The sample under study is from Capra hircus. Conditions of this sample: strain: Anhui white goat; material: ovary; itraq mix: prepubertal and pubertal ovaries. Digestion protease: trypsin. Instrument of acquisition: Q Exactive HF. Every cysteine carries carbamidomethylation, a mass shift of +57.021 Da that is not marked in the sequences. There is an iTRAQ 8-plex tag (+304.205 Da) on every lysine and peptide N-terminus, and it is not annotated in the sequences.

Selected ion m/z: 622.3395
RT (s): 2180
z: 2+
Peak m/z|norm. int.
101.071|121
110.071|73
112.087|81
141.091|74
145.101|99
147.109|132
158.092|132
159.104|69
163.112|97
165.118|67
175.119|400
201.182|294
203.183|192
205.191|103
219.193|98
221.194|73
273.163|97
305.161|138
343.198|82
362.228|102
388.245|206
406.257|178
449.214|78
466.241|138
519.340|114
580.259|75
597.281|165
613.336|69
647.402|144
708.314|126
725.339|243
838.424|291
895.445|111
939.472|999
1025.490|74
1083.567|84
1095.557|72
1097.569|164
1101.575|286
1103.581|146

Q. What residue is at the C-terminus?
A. Arginine (R)

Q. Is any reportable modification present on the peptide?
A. No, there is none to report.

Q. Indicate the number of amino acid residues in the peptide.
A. The peptide has 8 residues.

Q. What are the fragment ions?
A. y1 at 175.119; y4 at 466.241; y5 at 597.281; y6 at 725.339; y7 at 838.424; b1 at 406.257; b2 at 519.340; b3 at 647.402; y1-NH3 at 158.092; y2-NH3 at 305.161; y4-NH3 at 449.214; y5-NH3 at 580.259; y6-NH3 at 708.314; p-H2O++ at 613.336; imm(Q) at 101.071; imm(R-NH3) at 112.087

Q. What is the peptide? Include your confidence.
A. TIQMGSFR
Confidence: 99%

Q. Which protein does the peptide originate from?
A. Citrate synthase (A0A8C2Y3U0), residues 50 to 57 (not unique: other genes encoding it, 1).